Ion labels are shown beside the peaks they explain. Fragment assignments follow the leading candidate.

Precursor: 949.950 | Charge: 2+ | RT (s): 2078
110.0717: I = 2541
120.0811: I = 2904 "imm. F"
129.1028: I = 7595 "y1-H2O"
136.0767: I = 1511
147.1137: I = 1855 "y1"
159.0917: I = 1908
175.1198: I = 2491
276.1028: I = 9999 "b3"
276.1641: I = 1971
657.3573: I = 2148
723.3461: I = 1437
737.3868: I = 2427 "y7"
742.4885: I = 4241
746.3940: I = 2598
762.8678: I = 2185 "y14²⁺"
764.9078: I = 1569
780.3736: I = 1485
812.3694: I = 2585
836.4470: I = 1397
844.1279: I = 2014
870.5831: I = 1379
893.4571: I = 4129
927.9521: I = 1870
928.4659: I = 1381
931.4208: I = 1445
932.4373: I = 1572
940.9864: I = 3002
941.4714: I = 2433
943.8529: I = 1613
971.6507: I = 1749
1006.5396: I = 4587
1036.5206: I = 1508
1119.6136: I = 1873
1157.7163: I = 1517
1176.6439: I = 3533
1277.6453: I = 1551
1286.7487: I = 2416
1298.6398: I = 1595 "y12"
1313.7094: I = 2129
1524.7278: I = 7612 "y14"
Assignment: GAM[Oxidation]VPEFDEAVFTGEVGK
Confidence: 90%
Alternatives: none found
Mods: oxidation on M3; Formula: C84H127N19O29S; Monoisotopic mass: 1897.8768 Da; Intensity explained: 34%; Backbone bonds with an ion: 5 of 17; Protein match: Peptidyl-prolyl cis-trans isomerase C (ppiC, Q72C14); Species: Nitratidesulfovibrio vulgaris; Observed mass: 1897.885 Da
Probable second peptide in the scan: AALDSGAHGIIFPMIETR, 2+, precursor 950.00. Ions: 175.1198 -> y1; 723.3461 -> b8; 746.3940 -> y6; 893.4571 -> b10; 1006.5396 -> b11; 1176.6439 -> y10; 1313.7094 -> y11

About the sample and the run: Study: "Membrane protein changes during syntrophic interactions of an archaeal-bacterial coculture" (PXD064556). Organisms in this study: Nitratidesulfovibrio vulgaris str. Hildenborough and Methanococcus maripaludis S2. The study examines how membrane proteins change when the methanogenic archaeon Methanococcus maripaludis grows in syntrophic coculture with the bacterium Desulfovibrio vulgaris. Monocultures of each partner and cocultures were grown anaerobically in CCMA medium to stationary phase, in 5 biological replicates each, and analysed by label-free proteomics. Sample details: material: whole cells; medium: CCMA medium, anaerobic, 37 °C; time: stationary phase. Digestion: trypsin. Instrument used: Orbitrap Exploris 480. Fragmentation used: HCD.